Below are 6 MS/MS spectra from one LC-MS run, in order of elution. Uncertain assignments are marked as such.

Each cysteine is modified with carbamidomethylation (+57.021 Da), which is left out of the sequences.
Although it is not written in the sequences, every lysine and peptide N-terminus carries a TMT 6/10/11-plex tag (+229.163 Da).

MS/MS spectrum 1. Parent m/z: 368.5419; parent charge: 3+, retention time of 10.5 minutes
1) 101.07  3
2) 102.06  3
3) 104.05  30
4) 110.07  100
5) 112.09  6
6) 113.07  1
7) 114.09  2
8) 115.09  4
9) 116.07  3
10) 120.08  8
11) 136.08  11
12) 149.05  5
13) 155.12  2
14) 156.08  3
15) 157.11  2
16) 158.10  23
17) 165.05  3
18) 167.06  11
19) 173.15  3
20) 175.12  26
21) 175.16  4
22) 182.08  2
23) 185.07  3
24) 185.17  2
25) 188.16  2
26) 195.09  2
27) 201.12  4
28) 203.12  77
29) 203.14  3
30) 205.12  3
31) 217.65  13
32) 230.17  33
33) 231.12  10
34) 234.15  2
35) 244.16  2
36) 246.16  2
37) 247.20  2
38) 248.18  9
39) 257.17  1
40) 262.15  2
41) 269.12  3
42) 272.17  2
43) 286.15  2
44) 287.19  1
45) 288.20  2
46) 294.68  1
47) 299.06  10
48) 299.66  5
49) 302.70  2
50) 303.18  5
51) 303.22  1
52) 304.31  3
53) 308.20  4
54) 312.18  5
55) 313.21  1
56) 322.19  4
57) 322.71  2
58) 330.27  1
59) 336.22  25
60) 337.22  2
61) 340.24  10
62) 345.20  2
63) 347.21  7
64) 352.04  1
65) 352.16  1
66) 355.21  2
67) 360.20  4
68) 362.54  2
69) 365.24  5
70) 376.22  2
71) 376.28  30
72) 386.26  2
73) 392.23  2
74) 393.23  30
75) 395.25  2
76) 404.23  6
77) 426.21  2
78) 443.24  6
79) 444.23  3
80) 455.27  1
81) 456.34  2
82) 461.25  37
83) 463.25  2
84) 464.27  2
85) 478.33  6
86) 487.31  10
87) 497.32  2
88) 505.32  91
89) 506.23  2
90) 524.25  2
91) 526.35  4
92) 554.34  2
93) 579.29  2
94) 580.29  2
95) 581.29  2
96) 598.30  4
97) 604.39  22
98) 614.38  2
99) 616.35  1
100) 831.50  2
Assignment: YLHGTQR - 0.80
Observed mass: 1102.604 Da
Matched peaks: immonium H at 110.07, y4+ at 461.25, cleaved tag at 230.17, b1+ at 393.23, y1+ at 175.12, immonium Y at 136.08, a2+ at 478.33, immonium R-NH3 at 112.09, y4-H2O+ at 443.24, y3+ at 404.23, y5++ at 299.66, a1+ at 365.24, y2+ at 303.18, b3++ at 322.19, y5+ at 598.30, immonium Q at 101.07, y2-NH3+ at 286.15, p-H2O+++ at 362.54, y1-H2O+ at 157.11

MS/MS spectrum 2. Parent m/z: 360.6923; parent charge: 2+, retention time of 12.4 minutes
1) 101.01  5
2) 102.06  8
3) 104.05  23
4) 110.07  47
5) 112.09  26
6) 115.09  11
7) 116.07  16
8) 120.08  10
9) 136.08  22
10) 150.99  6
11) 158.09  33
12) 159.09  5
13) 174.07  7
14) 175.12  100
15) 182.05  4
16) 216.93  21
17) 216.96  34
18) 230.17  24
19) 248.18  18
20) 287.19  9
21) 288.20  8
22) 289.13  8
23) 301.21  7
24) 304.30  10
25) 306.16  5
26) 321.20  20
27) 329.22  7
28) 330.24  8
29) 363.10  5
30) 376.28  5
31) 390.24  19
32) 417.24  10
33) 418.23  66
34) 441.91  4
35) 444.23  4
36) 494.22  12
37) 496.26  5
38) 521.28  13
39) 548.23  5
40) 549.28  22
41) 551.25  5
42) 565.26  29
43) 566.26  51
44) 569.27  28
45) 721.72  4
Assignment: no confident match
Observed mass: 719.370 Da

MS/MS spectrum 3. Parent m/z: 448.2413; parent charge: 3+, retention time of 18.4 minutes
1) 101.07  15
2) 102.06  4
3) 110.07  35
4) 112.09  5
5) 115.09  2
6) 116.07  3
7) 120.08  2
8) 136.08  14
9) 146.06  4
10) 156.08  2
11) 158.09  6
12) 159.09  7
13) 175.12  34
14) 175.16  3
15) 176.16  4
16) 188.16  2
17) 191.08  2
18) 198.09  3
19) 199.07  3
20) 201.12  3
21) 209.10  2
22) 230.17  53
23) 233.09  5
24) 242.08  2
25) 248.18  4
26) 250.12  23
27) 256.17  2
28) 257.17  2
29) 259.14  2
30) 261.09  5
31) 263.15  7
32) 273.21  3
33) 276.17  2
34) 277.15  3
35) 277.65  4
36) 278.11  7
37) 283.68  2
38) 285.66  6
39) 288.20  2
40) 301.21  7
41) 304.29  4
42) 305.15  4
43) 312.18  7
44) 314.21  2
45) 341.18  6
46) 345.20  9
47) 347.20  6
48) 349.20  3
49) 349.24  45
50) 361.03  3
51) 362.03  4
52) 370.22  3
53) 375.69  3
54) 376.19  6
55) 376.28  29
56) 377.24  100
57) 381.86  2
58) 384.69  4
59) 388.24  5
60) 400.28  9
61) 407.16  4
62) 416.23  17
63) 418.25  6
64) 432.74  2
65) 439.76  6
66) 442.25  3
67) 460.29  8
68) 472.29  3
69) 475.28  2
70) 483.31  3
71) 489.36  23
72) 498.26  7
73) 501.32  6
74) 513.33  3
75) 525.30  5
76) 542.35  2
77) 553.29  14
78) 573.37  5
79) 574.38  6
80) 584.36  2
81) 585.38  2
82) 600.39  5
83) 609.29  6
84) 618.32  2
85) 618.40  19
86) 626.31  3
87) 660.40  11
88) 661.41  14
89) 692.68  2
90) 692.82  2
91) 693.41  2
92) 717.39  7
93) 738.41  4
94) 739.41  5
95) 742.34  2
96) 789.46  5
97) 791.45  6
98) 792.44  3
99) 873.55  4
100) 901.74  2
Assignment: no reliable match
Observed mass: 1341.702 Da
Seems to contain ions of: DAHQSLLATR [z=3] - y1+ at 175.12, y2+ at 276.17, y3+ at 347.20, b2+ at 416.23, y4+ at 460.29, b3+ at 553.29, y5+ at 573.37, y6+ at 660.40

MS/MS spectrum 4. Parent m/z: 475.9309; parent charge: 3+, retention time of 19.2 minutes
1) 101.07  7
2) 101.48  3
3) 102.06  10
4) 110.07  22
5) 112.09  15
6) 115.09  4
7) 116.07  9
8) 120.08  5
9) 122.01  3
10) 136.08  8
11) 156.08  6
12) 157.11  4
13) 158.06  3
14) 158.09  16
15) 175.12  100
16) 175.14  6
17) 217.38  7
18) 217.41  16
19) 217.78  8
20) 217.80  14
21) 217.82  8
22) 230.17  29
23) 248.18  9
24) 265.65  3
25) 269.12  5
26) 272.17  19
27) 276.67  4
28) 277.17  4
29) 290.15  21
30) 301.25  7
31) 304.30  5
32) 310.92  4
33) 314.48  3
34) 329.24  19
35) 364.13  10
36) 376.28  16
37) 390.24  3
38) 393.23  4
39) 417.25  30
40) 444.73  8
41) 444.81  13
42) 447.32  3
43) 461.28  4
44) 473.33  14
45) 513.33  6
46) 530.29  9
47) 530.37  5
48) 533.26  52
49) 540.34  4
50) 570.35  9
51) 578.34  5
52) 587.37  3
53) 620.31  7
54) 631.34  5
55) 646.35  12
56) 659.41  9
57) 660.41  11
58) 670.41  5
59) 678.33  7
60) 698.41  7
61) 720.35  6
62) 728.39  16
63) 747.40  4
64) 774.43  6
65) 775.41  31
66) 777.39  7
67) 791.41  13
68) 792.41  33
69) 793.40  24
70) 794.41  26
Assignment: VPSGQPTHFAR - 0.90
Formula: C61[13C]4H101N18[15N]O17
Intensity explained: 34%
Bond coverage: 8 of 10
Organism: Rattus norvegicus
Observed mass: 1424.771 Da
Residues the ladder does not order: P2-S3, F9-A10
Matched peaks: y1+ at 175.12, cleaved tag at 230.17, immonium H at 110.07, b1+ at 329.24, y6+ at 728.39, y1-NH3+ at 158.09, immonium R-NH3 at 112.09, b4+ at 570.35, y4+ at 530.29, immonium Q at 101.07, b5+ at 698.41, a1+ at 301.25, b3+ at 513.33, a5+ at 670.41, immonium F at 120.08, y5+ at 631.34, y1-H2O+ at 157.11, y3+ at 393.23, y4++ at 265.65

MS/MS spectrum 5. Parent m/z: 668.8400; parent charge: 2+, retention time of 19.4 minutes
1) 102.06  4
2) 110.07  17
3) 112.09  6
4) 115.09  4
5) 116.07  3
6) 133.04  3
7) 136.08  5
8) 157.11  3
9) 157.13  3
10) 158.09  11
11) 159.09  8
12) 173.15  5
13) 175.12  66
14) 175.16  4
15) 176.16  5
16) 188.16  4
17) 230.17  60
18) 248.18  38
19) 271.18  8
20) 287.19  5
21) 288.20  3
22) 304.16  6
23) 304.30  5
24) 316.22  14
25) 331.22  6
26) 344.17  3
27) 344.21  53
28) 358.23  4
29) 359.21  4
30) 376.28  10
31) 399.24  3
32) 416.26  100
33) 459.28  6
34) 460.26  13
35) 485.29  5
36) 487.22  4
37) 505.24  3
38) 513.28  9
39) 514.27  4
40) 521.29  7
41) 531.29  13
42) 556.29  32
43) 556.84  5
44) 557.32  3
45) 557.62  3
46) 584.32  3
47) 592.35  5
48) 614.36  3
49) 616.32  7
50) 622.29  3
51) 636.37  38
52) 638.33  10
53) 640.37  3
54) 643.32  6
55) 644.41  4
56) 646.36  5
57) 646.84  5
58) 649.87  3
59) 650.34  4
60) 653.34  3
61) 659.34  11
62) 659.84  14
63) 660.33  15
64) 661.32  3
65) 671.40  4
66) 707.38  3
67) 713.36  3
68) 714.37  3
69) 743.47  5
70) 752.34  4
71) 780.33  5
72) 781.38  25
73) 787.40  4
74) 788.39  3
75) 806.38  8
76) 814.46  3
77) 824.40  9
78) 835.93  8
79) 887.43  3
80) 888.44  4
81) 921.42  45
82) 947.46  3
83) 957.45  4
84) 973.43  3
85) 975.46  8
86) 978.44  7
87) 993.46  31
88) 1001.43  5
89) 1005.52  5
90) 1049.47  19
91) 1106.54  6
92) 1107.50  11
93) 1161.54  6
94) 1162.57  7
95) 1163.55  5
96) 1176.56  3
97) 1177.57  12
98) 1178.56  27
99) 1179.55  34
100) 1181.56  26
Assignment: not identified
Observed mass: 1335.665 Da

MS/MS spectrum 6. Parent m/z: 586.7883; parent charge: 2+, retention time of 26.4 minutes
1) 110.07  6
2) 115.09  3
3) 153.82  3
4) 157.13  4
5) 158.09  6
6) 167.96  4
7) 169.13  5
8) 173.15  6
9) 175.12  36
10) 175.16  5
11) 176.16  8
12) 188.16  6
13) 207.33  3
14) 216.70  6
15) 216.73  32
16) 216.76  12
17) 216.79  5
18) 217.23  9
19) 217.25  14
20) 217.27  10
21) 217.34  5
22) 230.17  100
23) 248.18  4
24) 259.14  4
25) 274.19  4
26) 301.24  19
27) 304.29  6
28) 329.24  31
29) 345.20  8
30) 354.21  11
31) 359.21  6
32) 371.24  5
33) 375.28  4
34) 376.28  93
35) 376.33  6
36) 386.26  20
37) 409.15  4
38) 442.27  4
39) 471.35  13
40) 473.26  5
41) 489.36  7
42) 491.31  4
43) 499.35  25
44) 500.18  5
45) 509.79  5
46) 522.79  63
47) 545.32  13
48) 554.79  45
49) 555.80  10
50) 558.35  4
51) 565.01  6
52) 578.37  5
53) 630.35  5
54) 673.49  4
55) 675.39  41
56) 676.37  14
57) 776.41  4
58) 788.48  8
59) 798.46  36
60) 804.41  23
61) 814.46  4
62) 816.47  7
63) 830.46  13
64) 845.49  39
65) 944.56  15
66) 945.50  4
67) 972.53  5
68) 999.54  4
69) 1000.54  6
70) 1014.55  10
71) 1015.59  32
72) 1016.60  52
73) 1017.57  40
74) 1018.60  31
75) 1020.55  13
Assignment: not identified
Observed mass: 1171.562 Da

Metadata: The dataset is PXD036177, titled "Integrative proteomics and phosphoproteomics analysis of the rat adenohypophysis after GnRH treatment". The origin of the sample is Rattus norvegicus. Sample details: material: adenohypophysis; multiplexed conditions: negative control and GnRH (gonadorelin) treated. Digestion: trypsin. Recorded with HCD fragmentation (instrument: Q Exactive HF).